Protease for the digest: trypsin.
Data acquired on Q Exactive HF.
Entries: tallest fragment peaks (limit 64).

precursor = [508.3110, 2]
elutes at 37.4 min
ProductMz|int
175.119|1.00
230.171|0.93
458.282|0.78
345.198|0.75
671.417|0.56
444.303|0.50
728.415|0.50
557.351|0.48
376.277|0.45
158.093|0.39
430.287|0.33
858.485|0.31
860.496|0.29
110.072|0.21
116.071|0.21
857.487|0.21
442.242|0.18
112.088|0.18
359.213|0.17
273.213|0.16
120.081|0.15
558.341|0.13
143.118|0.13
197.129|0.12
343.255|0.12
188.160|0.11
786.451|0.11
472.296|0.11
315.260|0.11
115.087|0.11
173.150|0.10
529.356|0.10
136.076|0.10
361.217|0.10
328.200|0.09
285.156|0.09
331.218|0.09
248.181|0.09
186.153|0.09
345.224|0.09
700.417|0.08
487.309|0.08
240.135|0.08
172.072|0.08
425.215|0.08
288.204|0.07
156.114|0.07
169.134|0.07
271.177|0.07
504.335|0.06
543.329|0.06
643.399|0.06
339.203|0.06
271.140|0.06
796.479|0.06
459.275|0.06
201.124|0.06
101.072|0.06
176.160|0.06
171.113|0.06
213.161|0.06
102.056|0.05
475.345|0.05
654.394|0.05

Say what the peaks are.
imm. R-NH3 at 112.088, internal-GL-CO at 143.118, y1-NH3 at 158.093, internal-GL at 171.113, internal-NG at 172.072, y1 at 175.119, internal-IV at 213.161, intact tag at 230.171, internal-VNG at 271.140, y2-NH3 at 271.177, internal-NGL at 285.156, y2 at 288.204, y3-NH3 at 328.200, b1 at 345.198, y3 at 345.224, a2 at 430.287, y4-NH3 at 442.242, b2 at 458.282, a3 at 529.356, b3 at 557.351, y5 at 558.341, y6-NH3 at 654.394, y6 at 671.417, a5 at 700.417, b5 at 728.415

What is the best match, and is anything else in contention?
[+229.1629]-DIVNGLR [0.99]

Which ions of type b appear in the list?
b1, b2, b3 and b5.

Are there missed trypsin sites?
No missed cleavages.

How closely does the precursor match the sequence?
The mass error is +4.9 ppm, as the calculated m/z is 508.3085.

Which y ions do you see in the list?
y1, y2, y3, y5 and y6.